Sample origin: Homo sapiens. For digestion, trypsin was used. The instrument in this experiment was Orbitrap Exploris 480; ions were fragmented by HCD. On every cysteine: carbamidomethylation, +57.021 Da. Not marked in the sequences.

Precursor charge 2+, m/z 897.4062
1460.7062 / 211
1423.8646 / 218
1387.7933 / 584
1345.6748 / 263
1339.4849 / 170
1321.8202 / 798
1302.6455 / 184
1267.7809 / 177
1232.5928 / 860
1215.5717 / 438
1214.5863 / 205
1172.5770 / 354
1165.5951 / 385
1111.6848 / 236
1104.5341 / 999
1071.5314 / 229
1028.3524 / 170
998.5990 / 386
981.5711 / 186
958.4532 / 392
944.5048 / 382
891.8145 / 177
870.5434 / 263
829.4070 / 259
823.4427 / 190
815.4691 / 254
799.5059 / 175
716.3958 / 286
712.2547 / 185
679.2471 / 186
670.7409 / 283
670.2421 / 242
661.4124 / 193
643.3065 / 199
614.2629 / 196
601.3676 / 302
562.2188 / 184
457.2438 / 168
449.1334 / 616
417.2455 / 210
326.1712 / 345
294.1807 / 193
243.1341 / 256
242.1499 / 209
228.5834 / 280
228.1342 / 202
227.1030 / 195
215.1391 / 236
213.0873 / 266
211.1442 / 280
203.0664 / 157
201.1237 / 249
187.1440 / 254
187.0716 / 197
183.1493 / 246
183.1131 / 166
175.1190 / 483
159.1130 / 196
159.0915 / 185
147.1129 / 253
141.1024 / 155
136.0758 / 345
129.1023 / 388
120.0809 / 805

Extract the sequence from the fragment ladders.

The precursor ion at m/z 897.4062 carries charge 2+, so its neutral mass is 1792.798 Da.

Reading the y ions from the C-terminus, with water plus a proton (19.018) as the start:
y1 175.1190: +156.1012 = R
y3 417.2455: +242.1265 = a gap consistent with E + L/I, or K + N
y5 601.3676: +184.1221 = a gap consistent with A + L/I
y6 716.3958: +115.0282 = D
y7 815.4691: +99.0733 = V
y8 944.5048: +129.0357 = E
y9 1104.5341: +160.0293 = C(+57.02)
y10 1232.5928: +128.0587 = Q
y11 1345.6748: +113.0820 = L/I
y12 1460.7062: +115.0314 = D
Beyond the last y ion, up to the whole peptide (MH+): 333.10 = a gap consistent with M(+15.99) + W

b ions in order from the N-terminus, measured from a proton (1.007):
b2 203.0664: +202.0591 = a gap consistent with A + M, or D + S
b4 449.1334: +246.0670 = a gap consistent with D + M
b5 562.2188: +113.0854 = L/I

Across the two ladders, b 203.0664 to the complement of y 1460.7062: 131.04 = M

Putting the steps together: [202.0591 Da]MDLQCEVD[184.1221 Da][242.1265 Da]R. This is not a full sequence. Any L could be I.

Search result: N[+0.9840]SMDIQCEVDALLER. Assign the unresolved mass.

202.0591 Da is N[+0.9840]S, whose residues add up to 202.059.
184.1221 Da is AL, whose residues add up to 184.121.
242.1265 Da is LE, whose residues add up to 242.127.
Whole peptide: calculated 1792.797 Da, measured 1792.798.

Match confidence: high
Fragment matches:
m/z 175.1190: y1
m/z 203.0664: b2
m/z 417.2455: y3
m/z 449.1334: b4
m/z 562.2188: b5
m/z 601.3676: y5
m/z 716.3958: y6
m/z 815.4691: y7
m/z 944.5048: y8
m/z 1104.5341: y9
m/z 1214.5863: y10-H2O
m/z 1215.5717: y10-NH3
m/z 1232.5928: y10
m/z 1345.6748: y11
m/z 1460.7062: y12